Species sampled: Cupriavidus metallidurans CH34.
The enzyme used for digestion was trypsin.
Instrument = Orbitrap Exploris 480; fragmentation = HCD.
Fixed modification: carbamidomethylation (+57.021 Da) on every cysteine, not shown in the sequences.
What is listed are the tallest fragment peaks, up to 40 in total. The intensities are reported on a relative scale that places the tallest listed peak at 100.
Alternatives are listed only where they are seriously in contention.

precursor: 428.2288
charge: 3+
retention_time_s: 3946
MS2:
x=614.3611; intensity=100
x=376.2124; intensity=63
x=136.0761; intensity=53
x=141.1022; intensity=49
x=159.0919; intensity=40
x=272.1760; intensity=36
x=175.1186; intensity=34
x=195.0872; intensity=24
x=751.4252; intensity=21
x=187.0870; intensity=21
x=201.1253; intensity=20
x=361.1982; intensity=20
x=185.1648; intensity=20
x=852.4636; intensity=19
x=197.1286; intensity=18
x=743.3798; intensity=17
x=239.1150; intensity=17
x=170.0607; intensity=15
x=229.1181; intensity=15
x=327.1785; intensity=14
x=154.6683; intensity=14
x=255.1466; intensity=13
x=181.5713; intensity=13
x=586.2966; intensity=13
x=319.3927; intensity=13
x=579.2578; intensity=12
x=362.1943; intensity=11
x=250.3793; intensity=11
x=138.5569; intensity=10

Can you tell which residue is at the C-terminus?
Arginine, R.

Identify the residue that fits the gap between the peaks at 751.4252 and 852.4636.
The difference is 101.0384, which corresponds to threonine (T), residue mass 101.0477.

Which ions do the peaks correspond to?
y(1) (175.1186) | y(2) (272.1760) | y(6) (614.3611) | y(7) (751.4252) | y(7)²⁺ (376.2124) | y(8) (852.4636) | y(2)-NH3 (255.1466) | internal HG (195.0872) | internal TH (239.1150) | immonium W (159.0919)

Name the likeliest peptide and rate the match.
LWMTHGLATPR
Estimated probability: 99%
Other possibilities: n/a

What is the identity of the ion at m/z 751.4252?
The ion y(7) gives the peak at m/z 751.4252; it corresponds to the last 7 residues (HGLATPR), charge 1+.

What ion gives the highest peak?
For m/z 614.3611, the assignment is y(6): the last 6 residues (GLATPR), charge 1+.

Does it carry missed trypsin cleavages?
The peptide contains none.